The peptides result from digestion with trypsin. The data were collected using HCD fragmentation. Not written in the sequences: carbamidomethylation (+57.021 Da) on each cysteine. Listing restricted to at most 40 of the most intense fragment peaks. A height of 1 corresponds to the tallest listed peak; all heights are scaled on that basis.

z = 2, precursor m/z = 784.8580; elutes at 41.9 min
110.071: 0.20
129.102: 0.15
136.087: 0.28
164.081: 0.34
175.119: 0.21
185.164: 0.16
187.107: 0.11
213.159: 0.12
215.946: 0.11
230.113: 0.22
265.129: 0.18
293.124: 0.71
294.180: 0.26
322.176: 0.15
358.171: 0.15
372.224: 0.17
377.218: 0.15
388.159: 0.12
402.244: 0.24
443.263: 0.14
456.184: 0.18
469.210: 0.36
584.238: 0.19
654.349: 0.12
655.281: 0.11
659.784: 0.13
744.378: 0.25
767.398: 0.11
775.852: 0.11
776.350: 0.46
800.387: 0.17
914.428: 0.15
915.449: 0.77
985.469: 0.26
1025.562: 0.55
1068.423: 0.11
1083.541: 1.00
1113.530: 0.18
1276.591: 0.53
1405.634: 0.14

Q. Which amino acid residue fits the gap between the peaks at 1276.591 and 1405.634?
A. The difference is 129.043, which corresponds to glutamate (E), residue mass 129.043.

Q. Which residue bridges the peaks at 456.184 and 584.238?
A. Observed difference: 128.054. Matching residue: glutamine (Q). Residue mass: 128.059.

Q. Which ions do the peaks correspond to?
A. y1 +R = 175.119, y3 +LN = 402.244, y7 = 800.387, y8 +N = 914.428, y9 +A = 985.469, y10 +Q = 1113.530, y11 +Y = 1276.591, y12 +E = 1405.634, b1 +[Delta:H(2)C(2)]-H = 164.081, b2 +E = 293.124, b3 +Y = 456.184, b4 +Q = 584.238, b5 +A = 655.281, a1 = 136.087, a2 = 265.129, precursor-H2O²⁺ = 775.852, precursor-NH3²⁺ = 776.350, immonium H = 110.071

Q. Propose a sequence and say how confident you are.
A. [Delta:H(2)C(2)]-HEYQANGPEDLNR, 85%; else another sequence or form, 15%

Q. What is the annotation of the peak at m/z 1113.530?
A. For m/z 1113.530, the assignment is y10: the last 10 residues (QANGPEDLNR), charge 1+.